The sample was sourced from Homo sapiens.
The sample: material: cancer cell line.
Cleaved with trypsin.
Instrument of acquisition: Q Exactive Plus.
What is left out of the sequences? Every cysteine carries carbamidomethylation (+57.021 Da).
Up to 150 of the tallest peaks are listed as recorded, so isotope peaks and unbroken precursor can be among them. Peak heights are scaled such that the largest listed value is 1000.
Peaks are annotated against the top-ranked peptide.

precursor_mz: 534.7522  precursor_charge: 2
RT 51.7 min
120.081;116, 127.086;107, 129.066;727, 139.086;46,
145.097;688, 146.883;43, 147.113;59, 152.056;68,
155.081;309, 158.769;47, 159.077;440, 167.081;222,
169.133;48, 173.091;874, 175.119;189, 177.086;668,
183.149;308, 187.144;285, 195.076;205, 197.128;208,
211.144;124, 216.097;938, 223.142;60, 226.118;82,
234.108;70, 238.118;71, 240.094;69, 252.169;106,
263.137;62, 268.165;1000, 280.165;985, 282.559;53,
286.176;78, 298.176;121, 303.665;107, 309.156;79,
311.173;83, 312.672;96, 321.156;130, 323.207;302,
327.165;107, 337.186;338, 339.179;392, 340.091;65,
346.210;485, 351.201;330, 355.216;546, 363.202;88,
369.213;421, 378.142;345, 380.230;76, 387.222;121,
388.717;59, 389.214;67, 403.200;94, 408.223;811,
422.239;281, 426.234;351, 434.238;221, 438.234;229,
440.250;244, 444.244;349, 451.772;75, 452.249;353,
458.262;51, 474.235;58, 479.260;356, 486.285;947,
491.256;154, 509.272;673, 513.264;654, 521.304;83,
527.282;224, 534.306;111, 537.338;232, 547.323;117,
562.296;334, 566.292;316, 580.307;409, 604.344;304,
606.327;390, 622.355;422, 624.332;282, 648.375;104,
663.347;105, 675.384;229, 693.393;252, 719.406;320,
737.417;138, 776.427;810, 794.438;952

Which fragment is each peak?
a2 (145.097); b2-H2O (155.081); y2-H2O (159.077); b2 (173.091); y2 (177.086); y3-H2O (216.097); y3 (234.108); b3-H2O (268.165); b3 (286.176); internal TAS[Phospho] (340.091); b4-H2O (369.213); internal S[Phospho]PL (378.142); b4 (387.222); y5-H2O (426.234); b5-H2O (440.250); y5 (444.244); b5 (458.262); y6-H3PO4 (513.264); b6-H3PO4 (527.282); b7-H3PO4 (624.332); b8-H3PO4 (737.417); b9-H3PO4 (794.438)

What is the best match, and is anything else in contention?
#1 ATLTAS[Phospho]PLGAS	0.98

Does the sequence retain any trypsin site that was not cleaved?
Missed cleavages: none.

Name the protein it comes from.
Chromatin assembly factor 1 subunit A (CHAF1A, Q13111), residues 946 to 956.

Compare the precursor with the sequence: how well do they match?
Using the theoretical m/z of 534.7523, one obtains an error of -0.1 ppm.